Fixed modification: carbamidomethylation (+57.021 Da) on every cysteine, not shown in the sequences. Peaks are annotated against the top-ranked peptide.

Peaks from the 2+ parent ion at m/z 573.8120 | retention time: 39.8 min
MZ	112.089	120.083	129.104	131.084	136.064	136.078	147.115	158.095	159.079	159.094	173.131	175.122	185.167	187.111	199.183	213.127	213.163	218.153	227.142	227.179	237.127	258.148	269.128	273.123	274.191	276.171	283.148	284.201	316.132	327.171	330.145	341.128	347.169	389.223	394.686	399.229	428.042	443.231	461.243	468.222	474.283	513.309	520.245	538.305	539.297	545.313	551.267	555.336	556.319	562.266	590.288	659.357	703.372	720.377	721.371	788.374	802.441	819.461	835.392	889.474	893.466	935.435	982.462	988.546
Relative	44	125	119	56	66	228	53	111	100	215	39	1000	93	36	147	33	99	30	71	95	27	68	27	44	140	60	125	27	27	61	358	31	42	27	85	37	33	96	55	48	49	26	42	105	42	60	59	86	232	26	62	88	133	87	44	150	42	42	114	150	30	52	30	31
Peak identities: 889.474 [y9], 703.372 [y7], 129.104 [y1-H2O], 159.079 [b2], 443.231 [y5-H2O], 258.148 [b3], 590.288 [y6], 327.171 [b4-H2O], 131.084 [a2], 461.243 [y5], 147.115 [y1], 802.441 [y8], 988.546 [y10], 218.153 [y2]
Hits:
- SAVSVLEGGEAK: 0.99
PTMs: none; Molecular formula: C48H83N13O19; Calculated monoisotopic mass: 1145.5928 Da; Error: +14.5 ppm; Source protein: Chaperone protein DnaK (dnaK, A0A1D2KP24); Observed mass: 1145.609 Da

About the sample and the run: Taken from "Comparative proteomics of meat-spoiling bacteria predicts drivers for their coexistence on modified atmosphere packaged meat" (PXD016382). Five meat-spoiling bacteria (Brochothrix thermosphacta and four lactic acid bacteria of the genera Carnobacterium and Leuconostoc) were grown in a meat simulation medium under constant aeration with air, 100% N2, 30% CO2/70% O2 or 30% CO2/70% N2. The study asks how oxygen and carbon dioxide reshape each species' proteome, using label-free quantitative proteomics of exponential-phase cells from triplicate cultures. Sample conditions: material: bacterial cells; medium: meat simulation medium; time: exponential growth phase. Digestion of the proteins employed trypsin. Note that the data were acquired on Q Exactive HF-X with HCD fragmentation.